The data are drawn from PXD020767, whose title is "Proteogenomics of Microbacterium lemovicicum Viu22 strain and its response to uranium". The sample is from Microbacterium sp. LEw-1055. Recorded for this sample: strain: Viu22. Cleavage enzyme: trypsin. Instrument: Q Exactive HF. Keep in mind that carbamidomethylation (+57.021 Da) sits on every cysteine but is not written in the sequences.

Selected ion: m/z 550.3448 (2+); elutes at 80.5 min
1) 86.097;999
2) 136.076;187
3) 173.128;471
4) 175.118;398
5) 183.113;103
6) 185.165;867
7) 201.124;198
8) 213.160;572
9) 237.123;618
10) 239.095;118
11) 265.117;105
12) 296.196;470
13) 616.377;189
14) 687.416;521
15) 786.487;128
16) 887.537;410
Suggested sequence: VLTVASIIQR
Posterior probability: 99%
PTMs: none
Chemical formula: C49H90N14O14
Error: -1.0 ppm
Backbone bonds with an ion: 5 of 9
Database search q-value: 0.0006
Precursor neutral mass: 1098.675 Da
Identified fragments:
m/z 86.097: L/I immonium
m/z 173.128: TV-CO internal
m/z 175.118: y(1)+
m/z 183.113: TV-H2O internal
m/z 185.165: a(2)+
m/z 201.124: TV internal
m/z 213.160: b(2)+
m/z 296.196: b(3)-H2O+
m/z 616.377: y(5)+
m/z 687.416: y(6)+
m/z 786.487: y(7)+
m/z 887.537: y(8)+